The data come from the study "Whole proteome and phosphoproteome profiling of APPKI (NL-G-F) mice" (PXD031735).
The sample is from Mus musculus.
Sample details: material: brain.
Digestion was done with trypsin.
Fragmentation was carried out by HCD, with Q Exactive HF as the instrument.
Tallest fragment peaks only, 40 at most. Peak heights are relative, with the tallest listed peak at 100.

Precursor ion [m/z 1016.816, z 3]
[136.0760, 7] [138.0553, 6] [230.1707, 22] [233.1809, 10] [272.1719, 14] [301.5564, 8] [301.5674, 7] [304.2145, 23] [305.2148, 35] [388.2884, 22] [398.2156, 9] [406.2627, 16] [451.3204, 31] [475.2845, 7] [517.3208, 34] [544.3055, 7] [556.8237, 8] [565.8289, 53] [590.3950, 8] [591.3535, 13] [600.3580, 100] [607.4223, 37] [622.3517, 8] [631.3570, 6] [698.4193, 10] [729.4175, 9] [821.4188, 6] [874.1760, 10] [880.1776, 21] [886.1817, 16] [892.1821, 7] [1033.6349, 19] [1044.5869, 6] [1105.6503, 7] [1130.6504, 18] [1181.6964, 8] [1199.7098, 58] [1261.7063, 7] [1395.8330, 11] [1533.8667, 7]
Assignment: [TMTpro]-TS[Phospho]SK[TMTpro]ES[Phospho]S[Phospho]PVPS[Phospho]PTLDRK[TMTpro], outside chance; else [TMTpro]-TS[Phospho]S[Phospho]K[TMTpro]ESS[Phospho]PVPS[Phospho]PTLDRK[TMTpro], outside chance; else [TMTpro]-TSS[Phospho]K[TMTpro]ES[Phospho]S[Phospho]PVPS[Phospho]PTLDRK[TMTpro], outside chance; else [TMTpro]-TS[Phospho]S[Phospho]K[TMTpro]ES[Phospho]SPVPS[Phospho]PTLDRK[TMTpro], outside chance
The peaks do not settle the modification site.
From protein: Spectrin beta chain, non-erythrocytic 1 (Sptbn1, Q62261)
Location: 2158-2174
What each peak is for the first candidate:
304.21 → y2++
305.21 → intact tag
406.26 → b1
451.32 → y1
475.28 → b2-H3PO4
517.32 → y6++
590.40 → y2-NH3
600.36 → y8-H3PO4++
607.42 → y2
698.42 → y10-H3PO4++
1033.63 → y6
1199.71 → y8-H3PO4
1395.83 → y10-H3PO4